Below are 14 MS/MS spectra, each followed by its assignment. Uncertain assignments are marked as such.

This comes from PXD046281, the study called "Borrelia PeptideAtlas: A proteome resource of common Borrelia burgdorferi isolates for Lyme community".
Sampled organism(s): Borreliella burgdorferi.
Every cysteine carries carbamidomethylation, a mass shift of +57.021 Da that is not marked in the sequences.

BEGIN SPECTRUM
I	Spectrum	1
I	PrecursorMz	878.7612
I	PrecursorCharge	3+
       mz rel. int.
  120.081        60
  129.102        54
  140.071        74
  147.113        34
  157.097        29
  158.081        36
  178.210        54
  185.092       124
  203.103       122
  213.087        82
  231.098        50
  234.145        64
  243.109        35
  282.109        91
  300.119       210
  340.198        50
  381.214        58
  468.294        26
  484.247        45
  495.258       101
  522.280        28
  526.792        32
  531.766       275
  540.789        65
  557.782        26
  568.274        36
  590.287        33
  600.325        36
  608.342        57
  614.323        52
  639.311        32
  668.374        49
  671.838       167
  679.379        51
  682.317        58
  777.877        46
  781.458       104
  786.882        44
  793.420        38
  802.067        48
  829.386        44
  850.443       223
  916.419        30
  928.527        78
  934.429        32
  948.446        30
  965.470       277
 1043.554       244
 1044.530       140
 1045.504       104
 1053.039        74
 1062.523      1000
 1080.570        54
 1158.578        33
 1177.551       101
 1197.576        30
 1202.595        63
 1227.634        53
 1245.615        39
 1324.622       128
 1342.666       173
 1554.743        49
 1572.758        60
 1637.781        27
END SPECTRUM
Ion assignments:
  120.081 imm F
  129.102 y1-H2O+
  147.113 y1+
  157.097 PS-CO internal
  185.092 PS internal
  203.103 a2+
  213.087 b2-H2O+
  231.098 b2+
  234.145 y2+
  243.109 GNA internal
  282.109 PSD-H2O internal
  300.119 PSD internal
  340.198 PNK internal
  381.214 y3+
  468.294 PNKK internal
  495.258 y4+
  531.766 y10++
  568.274 PN[Deamidated]GNAL internal
  590.287 b11-H2O++
  608.342 y5+
  639.311 PSDPNK internal
  668.374 PNKKAE internal
  679.379 y6+
  777.877 b14-H2O++
  786.882 b14++
  793.420 y7+
  802.067 y22+++
  850.443 y8+
  948.446 y9-NH3+
  965.470 y9+
  1045.504 y10-NH3+
  1053.039 y19++
  1062.523 y10+
  1177.551 y11+
  1197.576 b11+
  1202.595 y22++
  1324.622 y12+
  1554.743 b14-H2O+
  1572.758 b14+
  1637.781 y15+
What it could be:
- ETPSDPNKKAEIFDPN[Deamidated]GNALNFSK (prob. 0.98)
Calculated monoisotopic mass: 2633.2609 Da

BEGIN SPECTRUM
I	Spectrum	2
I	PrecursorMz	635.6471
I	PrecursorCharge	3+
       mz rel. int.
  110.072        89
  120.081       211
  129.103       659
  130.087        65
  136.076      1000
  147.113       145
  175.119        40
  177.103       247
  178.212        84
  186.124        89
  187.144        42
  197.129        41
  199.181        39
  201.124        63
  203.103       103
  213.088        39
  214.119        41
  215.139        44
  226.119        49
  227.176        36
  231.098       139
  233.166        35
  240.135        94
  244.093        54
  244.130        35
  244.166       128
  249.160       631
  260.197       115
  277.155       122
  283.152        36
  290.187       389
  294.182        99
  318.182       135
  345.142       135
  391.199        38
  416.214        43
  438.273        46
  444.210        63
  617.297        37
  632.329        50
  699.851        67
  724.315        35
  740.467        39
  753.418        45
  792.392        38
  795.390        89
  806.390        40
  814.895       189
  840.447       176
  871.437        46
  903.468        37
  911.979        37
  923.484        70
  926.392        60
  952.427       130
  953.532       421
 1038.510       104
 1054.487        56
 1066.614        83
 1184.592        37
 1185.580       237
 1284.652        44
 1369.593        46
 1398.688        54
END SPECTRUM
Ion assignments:
  120.081 imm F
  136.076 imm Y
  186.124 NV-CO internal
  187.144 LT-CO internal
  197.129 LT-H2O internal
  203.103 TE-CO internal
  213.088 TE-H2O internal
  214.119 NV internal
  215.139 LT internal
  231.098 TE internal
  244.093 EN internal
  244.130 N[Deamidated]K internal
  249.160 a2+
  260.197 y2+
  277.155 b2+
  345.142 TEN internal
  391.199 FN[Deamidated]K internal
  444.210 TENV internal
  632.329 y5+
  699.851 y11++
  795.390 y6+
  806.390 y13-NH3++
  814.895 y13++
  871.437 y14++
  923.484 y7+
  1038.510 y8+
  1185.580 y9+
  1284.652 y10+
  1398.688 y11+
What it could be:
- YLTENVFN[Deamidated]KYDQEKL (prob. 0.99)
Calculated monoisotopic mass: 1903.9204 Da

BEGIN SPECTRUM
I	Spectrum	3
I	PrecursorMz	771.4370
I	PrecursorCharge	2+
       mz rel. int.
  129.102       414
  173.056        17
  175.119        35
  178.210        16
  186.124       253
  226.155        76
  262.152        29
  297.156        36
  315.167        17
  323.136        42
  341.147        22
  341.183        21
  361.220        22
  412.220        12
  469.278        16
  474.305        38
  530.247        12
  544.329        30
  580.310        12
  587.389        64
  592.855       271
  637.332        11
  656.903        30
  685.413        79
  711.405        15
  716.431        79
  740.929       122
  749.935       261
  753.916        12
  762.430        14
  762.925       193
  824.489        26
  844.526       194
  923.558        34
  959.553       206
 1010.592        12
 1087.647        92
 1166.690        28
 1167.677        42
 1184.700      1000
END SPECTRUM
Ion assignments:
  175.119 y1+
  186.124 GK internal
  226.155 KP internal
  262.152 y2+
  341.183 PKD internal
  361.220 y3+
  469.278 KPKD internal
  474.305 y4+
  544.329 y9++
  587.389 y5+
  592.855 y10++
  656.903 y11++
  685.413 y12++
  711.405 PKDKEI internal
  716.431 y6+
  762.430 p-NH3++
  762.925 p-NH3++ isotope
  844.526 y7+
  959.553 y8+
  1087.647 y9+
  1166.690 y10-H2O+
  1167.677 y10-NH3+
  1184.700 y10+
What it could be:
- [Acetyl]-EGKPKDKEILVSR via the M+1 peak (prob. 0.99)
Calculated monoisotopic mass: 1539.8621 Da

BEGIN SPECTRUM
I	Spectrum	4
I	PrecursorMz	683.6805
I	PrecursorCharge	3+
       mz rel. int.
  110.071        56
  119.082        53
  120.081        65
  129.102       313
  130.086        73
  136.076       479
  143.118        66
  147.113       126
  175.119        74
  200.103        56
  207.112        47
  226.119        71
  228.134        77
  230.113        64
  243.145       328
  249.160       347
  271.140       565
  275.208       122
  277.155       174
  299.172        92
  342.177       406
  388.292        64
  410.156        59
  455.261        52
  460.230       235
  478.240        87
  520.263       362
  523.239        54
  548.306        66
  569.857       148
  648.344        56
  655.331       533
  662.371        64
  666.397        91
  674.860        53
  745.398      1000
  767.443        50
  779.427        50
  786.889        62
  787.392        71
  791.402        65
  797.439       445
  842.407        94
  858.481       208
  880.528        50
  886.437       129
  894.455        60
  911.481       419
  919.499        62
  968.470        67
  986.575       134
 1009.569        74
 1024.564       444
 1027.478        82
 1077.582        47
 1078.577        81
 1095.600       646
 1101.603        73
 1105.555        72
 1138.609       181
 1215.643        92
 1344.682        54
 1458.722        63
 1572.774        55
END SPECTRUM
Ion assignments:
  136.076 imm Y
  175.119 y1+
  249.160 a2+
  277.155 b2+
  460.230 y3-H2O+
  478.240 y3+
  648.344 y5+
  745.398 y6+
  786.889 y13++
  787.392 y13++ isotope
  842.407 y14-NH3++
  858.481 y7+
  886.437 y15++
  986.575 y8+
  1101.603 y9+
  1215.643 y10+
  1344.682 y11+
  1458.722 y12+
  1572.774 y13+
What it could be:
- IYAQNNENDKLPGIW[Oxidation]TR via the M+1 peak (prob. 0.99)
Calculated monoisotopic mass: 2047.0123 Da

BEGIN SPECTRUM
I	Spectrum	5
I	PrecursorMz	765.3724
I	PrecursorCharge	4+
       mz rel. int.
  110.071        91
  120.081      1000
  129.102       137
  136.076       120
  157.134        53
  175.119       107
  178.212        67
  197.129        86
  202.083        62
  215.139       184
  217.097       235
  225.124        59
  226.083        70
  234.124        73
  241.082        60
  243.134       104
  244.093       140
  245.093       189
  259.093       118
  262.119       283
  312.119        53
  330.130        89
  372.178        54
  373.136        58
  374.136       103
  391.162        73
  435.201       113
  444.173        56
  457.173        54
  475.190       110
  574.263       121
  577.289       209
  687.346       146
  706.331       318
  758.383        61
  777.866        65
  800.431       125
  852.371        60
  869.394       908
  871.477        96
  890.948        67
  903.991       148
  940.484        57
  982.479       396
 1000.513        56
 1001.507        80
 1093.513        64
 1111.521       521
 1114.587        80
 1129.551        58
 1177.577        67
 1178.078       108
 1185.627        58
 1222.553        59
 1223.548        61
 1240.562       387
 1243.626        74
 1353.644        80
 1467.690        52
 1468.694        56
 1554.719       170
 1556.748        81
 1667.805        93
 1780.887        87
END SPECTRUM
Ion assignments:
  110.071 imm H
  120.081 imm F
  136.076 imm Y
  175.119 y1+
  202.083 SN internal
  215.139 LE-CO internal
  225.124 LE-H2O internal
  226.083 NE-H2O internal
  234.124 a2+
  241.082 EE-H2O internal
  243.134 LE internal
  244.093 NE internal
  245.093 b2-NH3+
  259.093 EE internal
  262.119 b2+
  312.119 EEA-H2O internal
  330.130 EEA internal
  372.178 LEE internal
  373.136 NEE internal
  374.136 b3-NH3+
  391.162 b3+
  435.201 y6++
  444.173 NEEA internal
  475.190 SSYH internal
  577.289 y4+
  706.331 y5+
  777.866 y12++
  852.371 y6-NH3+
  869.394 y6+
  890.948 y14++
  940.484 y15++
  982.479 y7+
  1093.513 y8-H2O+
  1111.521 y8+
  1177.577 y19++
  1178.078 y19++ isotope
  1222.553 y9-H2O+
  1223.548 y9-NH3+
  1240.562 y9+
  1353.644 y10+
  1467.690 y11+
  1468.694 y11+ isotope
  1554.719 y12+
  1667.805 y13+
  1780.887 y14+
What it could be:
- FNEEAISSYHVIISNLEEIYENCKR via the M+1 peak (prob. 0.99)
Calculated monoisotopic mass: 3056.4550 Da

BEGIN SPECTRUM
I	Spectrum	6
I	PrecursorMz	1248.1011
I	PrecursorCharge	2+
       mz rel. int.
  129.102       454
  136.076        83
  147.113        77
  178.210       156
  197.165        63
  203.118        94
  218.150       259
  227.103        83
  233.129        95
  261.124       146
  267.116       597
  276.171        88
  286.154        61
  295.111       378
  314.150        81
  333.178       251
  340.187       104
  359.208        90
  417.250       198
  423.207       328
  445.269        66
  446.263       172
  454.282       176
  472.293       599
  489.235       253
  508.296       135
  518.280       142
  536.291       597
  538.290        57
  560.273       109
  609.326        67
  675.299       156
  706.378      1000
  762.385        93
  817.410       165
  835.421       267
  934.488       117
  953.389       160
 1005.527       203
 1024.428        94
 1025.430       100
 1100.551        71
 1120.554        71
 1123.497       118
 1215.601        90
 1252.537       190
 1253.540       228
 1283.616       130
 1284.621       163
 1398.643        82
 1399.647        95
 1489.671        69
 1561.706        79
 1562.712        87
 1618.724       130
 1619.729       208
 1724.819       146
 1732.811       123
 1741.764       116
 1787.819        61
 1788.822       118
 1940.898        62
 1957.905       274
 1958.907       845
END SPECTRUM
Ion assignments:
  129.102 y1-H2O+
  136.076 imm Y
  147.113 y1+
  218.150 y2+
  227.103 PE internal
  233.129 PY-CO internal
  261.124 PY internal
  267.116 a2+
  276.171 FK internal
  295.111 b2+
  333.178 y3+
  340.187 LPE internal
  359.208 b3-CH4SO+
  423.207 b3+
  446.263 y4+
  472.293 b4-CH4SO+
  489.235 VEPY internal
  508.296 a4+
  518.280 b4-H2O+
  536.291 b4+
  560.273 PELGY internal
  609.326 y5+
  675.299 PELGYD internal
  706.378 y6+
  762.385 b6+
  817.410 y7-H2O+
  835.421 y7+
  934.488 y8+
  1005.527 y9+
  1120.554 y10+
  1283.616 y11+
  1284.621 y11+ isotope
  1398.643 y12+
  1399.647 y12+ isotope
  1561.706 y13+
  1562.712 y13+ isotope
  1618.724 y14+
  1619.729 y14+ isotope
  1787.819 b15+
  1788.822 b15+ isotope
  1940.898 y17-NH3+
  1957.905 y17+
  1958.907 y17+ isotope
What it could be:
- M[Oxidation]FKLPELGYDYDAVEPYIDAK via the M+2 peak (prob. 0.99)
Calculated monoisotopic mass: 2492.1821 Da

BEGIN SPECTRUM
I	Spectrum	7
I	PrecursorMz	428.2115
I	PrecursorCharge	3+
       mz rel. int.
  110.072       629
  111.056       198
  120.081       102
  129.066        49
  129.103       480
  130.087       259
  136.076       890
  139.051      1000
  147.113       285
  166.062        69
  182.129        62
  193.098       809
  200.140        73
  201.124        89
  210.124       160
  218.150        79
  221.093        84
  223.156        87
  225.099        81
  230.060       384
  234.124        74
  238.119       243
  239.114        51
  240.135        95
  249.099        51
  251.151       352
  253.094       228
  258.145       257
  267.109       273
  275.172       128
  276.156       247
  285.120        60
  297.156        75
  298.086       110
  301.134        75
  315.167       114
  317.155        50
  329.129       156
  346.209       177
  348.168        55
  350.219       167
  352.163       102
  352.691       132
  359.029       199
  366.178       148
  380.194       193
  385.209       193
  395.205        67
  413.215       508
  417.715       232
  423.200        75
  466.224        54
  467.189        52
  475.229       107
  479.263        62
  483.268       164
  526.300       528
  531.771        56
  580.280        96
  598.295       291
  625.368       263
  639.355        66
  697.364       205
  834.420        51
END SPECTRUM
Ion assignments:
  110.072 imm H
  129.103 y1-H2O+
  130.087 y1-NH3+
  136.076 imm Y
  147.113 y1+
  193.098 a2+
  200.140 y2-H2O+
  201.124 y2-NH3+
  218.150 y2+
  221.093 b2+
  258.145 y3-NH3+
  275.172 y3+
  317.155 y9+++
  346.209 y4+
  352.163 DHV internal
  366.178 LDH internal
  417.715 y8++
  423.200 VN[Deamidated]HA internal
  467.189 DHVN[Deamidated] internal
  475.229 y9++
  483.268 y5+
  531.771 y10++
  598.295 y6+
  697.364 y7+
  834.420 y8+
What it could be:
- GYLDHVN[Deamidated]HAGAK (prob. 0.99)
Calculated monoisotopic mass: 1281.6102 Da

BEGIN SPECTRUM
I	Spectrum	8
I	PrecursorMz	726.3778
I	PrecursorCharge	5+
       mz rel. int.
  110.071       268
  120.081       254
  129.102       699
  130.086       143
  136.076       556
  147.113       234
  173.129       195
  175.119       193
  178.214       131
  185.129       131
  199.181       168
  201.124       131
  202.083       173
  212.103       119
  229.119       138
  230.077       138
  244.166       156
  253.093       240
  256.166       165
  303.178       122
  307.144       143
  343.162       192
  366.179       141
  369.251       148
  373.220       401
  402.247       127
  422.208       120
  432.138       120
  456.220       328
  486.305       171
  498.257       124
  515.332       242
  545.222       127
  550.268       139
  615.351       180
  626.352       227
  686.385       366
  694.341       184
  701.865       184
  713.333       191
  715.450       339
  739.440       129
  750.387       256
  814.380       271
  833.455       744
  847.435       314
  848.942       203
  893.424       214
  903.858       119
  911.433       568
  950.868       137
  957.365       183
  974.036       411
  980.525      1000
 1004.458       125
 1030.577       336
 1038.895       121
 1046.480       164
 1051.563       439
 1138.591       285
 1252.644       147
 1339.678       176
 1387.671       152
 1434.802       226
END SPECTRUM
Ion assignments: none
What it could be: no confident match

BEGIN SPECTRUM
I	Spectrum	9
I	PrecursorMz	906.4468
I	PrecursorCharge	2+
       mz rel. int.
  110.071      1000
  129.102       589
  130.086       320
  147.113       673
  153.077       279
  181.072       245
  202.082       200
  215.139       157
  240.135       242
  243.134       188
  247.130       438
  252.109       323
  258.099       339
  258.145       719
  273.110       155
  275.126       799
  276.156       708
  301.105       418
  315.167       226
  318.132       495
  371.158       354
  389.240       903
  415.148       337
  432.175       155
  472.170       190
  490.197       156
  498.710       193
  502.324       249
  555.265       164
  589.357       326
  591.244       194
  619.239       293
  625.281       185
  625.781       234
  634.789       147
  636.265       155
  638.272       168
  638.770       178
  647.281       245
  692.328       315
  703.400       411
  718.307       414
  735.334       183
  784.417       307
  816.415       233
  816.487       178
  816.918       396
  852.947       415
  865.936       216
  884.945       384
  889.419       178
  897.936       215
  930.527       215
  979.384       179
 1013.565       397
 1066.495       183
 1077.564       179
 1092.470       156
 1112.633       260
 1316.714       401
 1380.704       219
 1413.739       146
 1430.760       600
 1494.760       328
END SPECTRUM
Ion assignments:
  110.071 imm H
  129.102 y1-H2O+
  130.086 y1-NH3+
  147.113 y1+
  202.082 NS internal
  215.139 LE-CO internal
  243.134 LE internal
  258.145 y2-H2O+
  276.156 y2+
  315.167 LNS internal
  389.240 y3+
  490.197 b8-NH3++
  498.710 b8++
  502.324 y4+
  589.357 y5+
  647.281 b11-NH3++
  703.400 y6+
  718.307 b6-NH3+
  735.334 b6+
  816.487 y7+
  816.918 y14++
  897.936 p-NH3++
  930.527 y8+
  979.384 b8-NH3+
  1013.565 y9-CH4SO+
  1077.564 y9+
  1092.470 b9-NH3+
  1112.633 y10-CH4SO+
  1316.714 y12-CH4SO+
  1380.704 y12+
What it could be:
- [Acetyl]-HHN[Deamidated]GFVM[Oxidation]NLNSILEK (prob. 0.90)
Calculated monoisotopic mass: 1810.8672 Da

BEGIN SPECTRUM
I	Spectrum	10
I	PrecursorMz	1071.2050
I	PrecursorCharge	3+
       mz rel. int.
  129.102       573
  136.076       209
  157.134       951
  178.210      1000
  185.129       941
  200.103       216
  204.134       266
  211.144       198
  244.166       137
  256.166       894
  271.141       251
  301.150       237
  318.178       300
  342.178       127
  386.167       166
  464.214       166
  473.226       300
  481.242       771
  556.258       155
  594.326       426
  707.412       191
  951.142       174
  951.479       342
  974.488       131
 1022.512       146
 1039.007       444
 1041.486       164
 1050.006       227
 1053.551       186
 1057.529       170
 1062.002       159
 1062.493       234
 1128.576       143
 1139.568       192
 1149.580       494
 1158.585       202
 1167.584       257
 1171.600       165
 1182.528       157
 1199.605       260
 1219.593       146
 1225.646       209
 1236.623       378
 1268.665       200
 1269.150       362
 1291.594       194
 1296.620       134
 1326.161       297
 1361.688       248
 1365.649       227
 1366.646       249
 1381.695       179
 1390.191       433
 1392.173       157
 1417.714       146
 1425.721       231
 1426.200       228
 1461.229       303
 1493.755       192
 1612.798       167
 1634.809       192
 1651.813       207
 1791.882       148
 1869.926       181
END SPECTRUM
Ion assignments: none
What it could be: no confident match

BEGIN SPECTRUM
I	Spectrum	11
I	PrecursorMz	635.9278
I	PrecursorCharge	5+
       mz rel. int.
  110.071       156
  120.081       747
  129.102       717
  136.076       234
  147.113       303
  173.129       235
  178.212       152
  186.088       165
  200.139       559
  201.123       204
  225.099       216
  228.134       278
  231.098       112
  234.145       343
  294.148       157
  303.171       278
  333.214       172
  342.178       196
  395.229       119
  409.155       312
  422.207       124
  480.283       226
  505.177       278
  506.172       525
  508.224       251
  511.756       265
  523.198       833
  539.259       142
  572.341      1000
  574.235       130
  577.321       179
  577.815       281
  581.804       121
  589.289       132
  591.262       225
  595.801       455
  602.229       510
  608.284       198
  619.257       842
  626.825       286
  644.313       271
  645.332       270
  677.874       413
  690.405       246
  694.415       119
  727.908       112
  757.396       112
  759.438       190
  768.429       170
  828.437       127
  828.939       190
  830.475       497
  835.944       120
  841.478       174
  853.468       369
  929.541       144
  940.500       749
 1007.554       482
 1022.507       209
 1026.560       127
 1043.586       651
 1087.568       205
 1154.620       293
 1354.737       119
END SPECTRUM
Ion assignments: none
What it could be: no peptide assigned

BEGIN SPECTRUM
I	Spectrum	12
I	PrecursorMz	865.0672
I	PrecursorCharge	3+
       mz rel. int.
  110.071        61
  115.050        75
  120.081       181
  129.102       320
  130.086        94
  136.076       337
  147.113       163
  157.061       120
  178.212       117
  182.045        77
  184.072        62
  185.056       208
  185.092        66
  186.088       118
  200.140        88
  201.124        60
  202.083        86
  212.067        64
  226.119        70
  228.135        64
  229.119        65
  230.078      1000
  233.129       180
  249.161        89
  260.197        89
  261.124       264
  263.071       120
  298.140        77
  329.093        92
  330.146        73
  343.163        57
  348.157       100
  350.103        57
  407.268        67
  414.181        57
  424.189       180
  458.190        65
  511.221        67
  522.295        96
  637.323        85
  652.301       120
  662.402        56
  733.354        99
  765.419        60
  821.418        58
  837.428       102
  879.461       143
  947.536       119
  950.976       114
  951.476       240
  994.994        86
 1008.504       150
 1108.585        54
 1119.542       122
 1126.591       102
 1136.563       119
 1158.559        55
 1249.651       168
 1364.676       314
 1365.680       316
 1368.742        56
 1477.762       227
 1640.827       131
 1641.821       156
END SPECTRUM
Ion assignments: none
What it could be: unknown

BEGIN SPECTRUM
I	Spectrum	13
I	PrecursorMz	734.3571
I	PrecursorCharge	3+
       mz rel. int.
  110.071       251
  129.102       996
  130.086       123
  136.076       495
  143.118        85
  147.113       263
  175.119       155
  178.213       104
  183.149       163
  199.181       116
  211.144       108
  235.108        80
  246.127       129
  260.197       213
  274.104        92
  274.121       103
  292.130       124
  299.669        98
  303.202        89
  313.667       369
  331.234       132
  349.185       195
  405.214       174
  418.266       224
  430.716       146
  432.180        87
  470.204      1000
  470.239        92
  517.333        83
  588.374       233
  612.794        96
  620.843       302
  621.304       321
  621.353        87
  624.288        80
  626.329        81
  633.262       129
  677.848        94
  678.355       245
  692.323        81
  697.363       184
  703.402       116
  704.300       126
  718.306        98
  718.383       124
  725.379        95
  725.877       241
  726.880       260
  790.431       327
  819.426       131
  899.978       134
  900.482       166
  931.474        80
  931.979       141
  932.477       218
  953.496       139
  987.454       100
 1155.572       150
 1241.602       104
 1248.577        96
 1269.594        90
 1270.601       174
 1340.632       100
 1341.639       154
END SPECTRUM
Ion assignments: none
What it could be: no confident match

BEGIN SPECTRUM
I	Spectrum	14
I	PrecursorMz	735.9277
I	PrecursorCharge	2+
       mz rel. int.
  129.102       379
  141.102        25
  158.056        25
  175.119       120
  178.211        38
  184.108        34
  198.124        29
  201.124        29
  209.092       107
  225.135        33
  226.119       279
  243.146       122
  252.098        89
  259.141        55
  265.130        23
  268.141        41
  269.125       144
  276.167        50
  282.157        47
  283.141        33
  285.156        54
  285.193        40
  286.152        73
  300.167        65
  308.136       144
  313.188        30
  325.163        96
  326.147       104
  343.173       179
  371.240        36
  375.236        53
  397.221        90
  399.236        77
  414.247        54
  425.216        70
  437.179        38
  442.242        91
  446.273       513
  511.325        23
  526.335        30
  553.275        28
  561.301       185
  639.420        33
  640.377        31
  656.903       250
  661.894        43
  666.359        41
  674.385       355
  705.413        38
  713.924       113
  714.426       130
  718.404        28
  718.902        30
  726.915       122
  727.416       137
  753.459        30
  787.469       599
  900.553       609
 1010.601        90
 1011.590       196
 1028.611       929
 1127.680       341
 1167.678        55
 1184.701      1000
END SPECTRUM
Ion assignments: none
What it could be: no reliable match